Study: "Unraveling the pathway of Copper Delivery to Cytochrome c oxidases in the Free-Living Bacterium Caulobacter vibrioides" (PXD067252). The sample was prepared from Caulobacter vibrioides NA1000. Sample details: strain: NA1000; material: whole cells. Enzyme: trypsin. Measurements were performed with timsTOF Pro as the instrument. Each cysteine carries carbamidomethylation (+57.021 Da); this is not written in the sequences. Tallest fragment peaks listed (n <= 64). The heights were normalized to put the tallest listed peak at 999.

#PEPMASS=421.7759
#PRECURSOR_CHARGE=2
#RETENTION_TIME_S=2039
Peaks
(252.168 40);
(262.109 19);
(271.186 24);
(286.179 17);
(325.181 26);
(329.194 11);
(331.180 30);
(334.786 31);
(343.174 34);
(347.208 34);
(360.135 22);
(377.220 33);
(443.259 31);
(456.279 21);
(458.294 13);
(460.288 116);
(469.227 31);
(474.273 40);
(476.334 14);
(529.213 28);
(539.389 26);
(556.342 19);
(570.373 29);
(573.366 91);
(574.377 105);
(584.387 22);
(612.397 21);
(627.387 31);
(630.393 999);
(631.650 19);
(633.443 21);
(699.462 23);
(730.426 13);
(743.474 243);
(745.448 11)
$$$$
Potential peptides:
1. VLGLIATR (prob. 0.99)
Mods: none | Formula: C38H71N11O10 | Monoisotopic mass: 841.5385 Da | Explained intensity: 70% | Source protein: Cytochrome bd-type quinol oxidase, subunit 1 cydA (cydA, A0A0H3C6B6) | Organism: Caulobacter vibrioides | Peptide ends: one end was not made by the enzyme
Peak annotations: b3-H2O at 252.17, int. IAT at 286.18, y3-H2O at 329.19, y3 at 347.21, y4-NH3 at 443.26, y4 at 460.29, y5-NH3 at 556.34, y5 at 573.37, y6 at 630.39, y7 at 743.47